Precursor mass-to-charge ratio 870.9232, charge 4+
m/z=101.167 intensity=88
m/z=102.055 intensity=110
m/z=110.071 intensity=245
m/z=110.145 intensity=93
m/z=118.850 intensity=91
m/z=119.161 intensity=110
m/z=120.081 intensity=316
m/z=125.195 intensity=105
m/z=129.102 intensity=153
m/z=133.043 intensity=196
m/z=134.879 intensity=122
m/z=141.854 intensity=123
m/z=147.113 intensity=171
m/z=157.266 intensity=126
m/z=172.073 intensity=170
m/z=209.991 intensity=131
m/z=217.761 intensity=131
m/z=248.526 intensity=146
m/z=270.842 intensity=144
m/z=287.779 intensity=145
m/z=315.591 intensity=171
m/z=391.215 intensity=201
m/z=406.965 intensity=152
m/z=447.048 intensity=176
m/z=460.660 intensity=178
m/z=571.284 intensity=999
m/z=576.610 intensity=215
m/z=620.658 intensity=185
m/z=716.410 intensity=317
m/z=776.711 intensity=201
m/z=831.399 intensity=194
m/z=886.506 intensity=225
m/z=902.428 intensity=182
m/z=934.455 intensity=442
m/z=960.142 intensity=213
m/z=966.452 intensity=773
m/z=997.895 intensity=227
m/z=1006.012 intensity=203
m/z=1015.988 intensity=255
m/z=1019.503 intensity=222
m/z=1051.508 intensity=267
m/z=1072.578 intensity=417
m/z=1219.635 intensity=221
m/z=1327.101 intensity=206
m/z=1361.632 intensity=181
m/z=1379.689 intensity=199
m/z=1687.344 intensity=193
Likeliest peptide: LRDADPILRC[+57.0215]EM[+15.9949]ASTGEVAC[+57.0215]FGEGIHTAFLK - highly likely
Modifications: carbamidomethylation on C10, oxidation on M12 and carbamidomethylation on C20
Molecular formula: C149H238N42O48S3
Precursor error: +0.0 ppm
Bonds covered: 10 of 30
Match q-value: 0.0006
Organism: Homo sapiens
Stretches of unproven order: L1-D5, P6-I7, L8-E17, G22-E23, G24-I25, H26-L30
Labelled peaks: Imm-E 102.06 | Imm-H 110.07 | Imm-F 120.08 | y1-H2O 129.10 | Imm-C(cam) 133.04 | y1 147.11 | b7^2 391.22 | b5 571.28 | y6 716.41 | y15-NH3^2 831.40 | y8 886.51 | b17^2 966.45 | b18^2 1015.99 | b19^2 1051.51 | y10 1072.58 | y11 1219.64 | y12 1379.69

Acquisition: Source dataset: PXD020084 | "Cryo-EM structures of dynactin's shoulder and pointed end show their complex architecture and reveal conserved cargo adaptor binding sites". Organism(s): Homo sapiens. Purified dynactin crosslinked with BS3, acetone precipitated, reduced, alkylated, Lys-C/trypsin digested; crosslinks enriched by SCX or peptide SEC fractionation; nanoLC on 50 cm EASY-Spray column, Orbitrap Fusion Lumos data-dependent acquisition. The sample: run type: fraction series; material: purified dynactin complex from brain; treatment: BS3 crosslinking; dose: 1.5 mM BS3; time: 2 hours crosslinking at 4 °C; extract: strong cation exchange crosslink enrichment; fraction: SCX fractions 24-27. Proteins were subjected to digestion with trypsin. Acquired on Orbitrap Fusion Lumos.